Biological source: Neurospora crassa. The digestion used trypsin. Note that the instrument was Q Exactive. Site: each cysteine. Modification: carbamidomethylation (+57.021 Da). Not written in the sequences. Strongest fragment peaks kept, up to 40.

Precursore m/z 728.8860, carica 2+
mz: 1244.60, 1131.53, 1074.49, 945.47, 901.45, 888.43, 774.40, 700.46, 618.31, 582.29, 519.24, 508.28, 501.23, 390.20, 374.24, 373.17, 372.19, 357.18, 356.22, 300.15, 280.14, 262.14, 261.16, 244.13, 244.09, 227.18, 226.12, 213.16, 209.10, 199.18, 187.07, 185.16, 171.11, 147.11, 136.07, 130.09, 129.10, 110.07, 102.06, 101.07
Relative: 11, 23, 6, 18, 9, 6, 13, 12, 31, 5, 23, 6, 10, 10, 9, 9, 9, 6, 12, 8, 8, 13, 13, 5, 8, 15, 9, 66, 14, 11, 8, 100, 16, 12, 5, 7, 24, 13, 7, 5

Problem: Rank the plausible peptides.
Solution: VIIGEGNGVVEQDK (prob. 0.99)

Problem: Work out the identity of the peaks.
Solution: imm Q = 101.07 | imm E = 102.06 | y1-H2O = 129.10 | y1-NH3 = 130.09 | y1 = 147.11 | IG internal = 171.11 | a2 = 185.16 | GE internal = 187.07 | II-CO internal = 199.18 | b2 = 213.16 | II internal = 227.18 | QD internal = 244.09 | y2-H2O = 244.13 | y2 = 262.14 | IGE internal = 300.15 | VEQ internal = 357.18 | y3-H2O = 372.19 | y3-NH3 = 373.17 | y3 = 390.20 | y4-H2O = 501.23 | y4 = 519.24 | y5 = 618.31 | y7 = 774.40 | y8 = 888.43 | y9 = 945.47 | y10 = 1074.49 | y11 = 1131.53 | y12 = 1244.60